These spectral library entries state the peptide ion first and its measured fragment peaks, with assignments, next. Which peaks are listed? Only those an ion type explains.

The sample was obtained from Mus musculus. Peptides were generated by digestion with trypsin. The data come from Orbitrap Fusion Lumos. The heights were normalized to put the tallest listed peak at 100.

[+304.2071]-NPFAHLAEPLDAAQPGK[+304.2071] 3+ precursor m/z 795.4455
110.071|59% <immonium H>
120.080|16% <immonium F>
305.214|80% <tag ion>
326.170|22% <int. PLD>
397.208|9% <int. PLDA>
419.257|45% <b1+>
451.319|58% <y1+>
508.341|25% <y2+>
528.301|15% <b7++>
605.393|100% <y3+>
635.383|16% <a3+>
663.377|43% <b3+>
706.420|11% <a4+>
716.426|12% <y4-NH3+>
734.415|94% <b4+>
843.479|7% <a5+>
871.473|93% <b5+>
984.557|42% <b6+>
1184.636|43% <b8+>
1509.800|14% <b11+>
Match confidence: 0.99